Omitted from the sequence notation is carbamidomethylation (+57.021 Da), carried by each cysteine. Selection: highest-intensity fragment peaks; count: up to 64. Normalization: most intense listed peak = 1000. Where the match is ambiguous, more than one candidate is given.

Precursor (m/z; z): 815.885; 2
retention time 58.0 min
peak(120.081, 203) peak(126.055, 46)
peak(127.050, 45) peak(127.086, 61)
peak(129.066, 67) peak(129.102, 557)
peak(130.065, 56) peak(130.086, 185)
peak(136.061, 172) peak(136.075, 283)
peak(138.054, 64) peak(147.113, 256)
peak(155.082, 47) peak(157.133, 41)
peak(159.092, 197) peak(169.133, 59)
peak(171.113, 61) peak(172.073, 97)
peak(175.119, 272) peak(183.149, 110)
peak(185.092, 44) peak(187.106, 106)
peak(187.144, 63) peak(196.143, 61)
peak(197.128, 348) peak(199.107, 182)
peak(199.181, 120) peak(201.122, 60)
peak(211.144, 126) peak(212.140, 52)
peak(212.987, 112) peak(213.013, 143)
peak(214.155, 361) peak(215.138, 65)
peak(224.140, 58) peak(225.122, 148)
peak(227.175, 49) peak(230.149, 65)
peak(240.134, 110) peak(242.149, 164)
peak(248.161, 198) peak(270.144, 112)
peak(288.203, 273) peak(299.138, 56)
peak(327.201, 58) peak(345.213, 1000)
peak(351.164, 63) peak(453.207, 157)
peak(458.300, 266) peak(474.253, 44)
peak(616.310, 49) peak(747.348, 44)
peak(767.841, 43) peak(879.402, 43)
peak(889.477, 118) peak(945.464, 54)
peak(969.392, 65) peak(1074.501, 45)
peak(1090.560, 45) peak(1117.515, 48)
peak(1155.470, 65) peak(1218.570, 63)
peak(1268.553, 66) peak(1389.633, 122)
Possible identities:
- QLGNGSEDDAWLPTK | strong
Mods: none
Share of listed intensity explained: 56%
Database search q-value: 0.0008
Neutral mass: 1629.755 Da
Matched peaks:
peak(120.081, 203)(?) peak(126.055, 46)(?)
peak(127.050, 45)(?) peak(127.086, 61)(?)
peak(129.066, 67)(?) peak(129.102, 557)(y1-H2O)
peak(130.065, 56)(?) peak(130.086, 185)(y1-NH3)
peak(136.061, 172)(?) peak(136.075, 283)(?)
peak(138.054, 64)(?) peak(147.113, 256)(y1)
peak(155.082, 47)(?) peak(157.133, 41)(?)
peak(159.092, 197)(W immonium) peak(169.133, 59)(?)
peak(171.113, 61)(int LG) peak(172.073, 97)(int GN)
peak(175.119, 272)(?) peak(183.149, 110)(int LP-CO)
peak(185.092, 44)(?) peak(187.106, 106)(?)
peak(187.144, 63)(?) peak(196.143, 61)(?)
peak(197.128, 348)(?) peak(199.107, 182)(int PT)
peak(199.181, 120)(?) peak(201.122, 60)(?)
peak(211.144, 126)(int LP) peak(212.140, 52)(?)
peak(212.987, 112)(?) peak(213.013, 143)(?)
peak(214.155, 361)(a2) peak(215.138, 65)(?)
peak(224.140, 58)(b2-H2O) peak(225.122, 148)(b2-NH3)
peak(227.175, 49)(?) peak(230.149, 65)(y2-H2O)
peak(240.134, 110)(?) peak(242.149, 164)(b2)
peak(248.161, 198)(y2) peak(270.144, 112)(?)
peak(288.203, 273)(?) peak(299.138, 56)(?)
peak(327.201, 58)(y3-H2O) peak(345.213, 1000)(y3)
peak(351.164, 63)(?) peak(453.207, 157)(b5-NH3)
peak(458.300, 266)(y4) peak(474.253, 44)(?)
peak(616.310, 49)(?) peak(747.348, 44)(?)
peak(767.841, 43)(?) peak(879.402, 43)(?)
peak(889.477, 118)(?) peak(945.464, 54)(y8)
peak(969.392, 65)(b10-H2O) peak(1074.501, 45)(y9)
peak(1090.560, 45)(?) peak(1117.515, 48)(?)
peak(1155.470, 65)(b11-H2O) peak(1218.570, 63)(y11)
peak(1268.553, 66)(b12-H2O) peak(1389.633, 122)(y13)

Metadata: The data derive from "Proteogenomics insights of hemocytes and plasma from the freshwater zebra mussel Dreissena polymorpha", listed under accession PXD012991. The sample derives from Dreissena polymorpha. The proteins underwent trypsin digestion. The mass spectrometer used for acquisition was Q Exactive.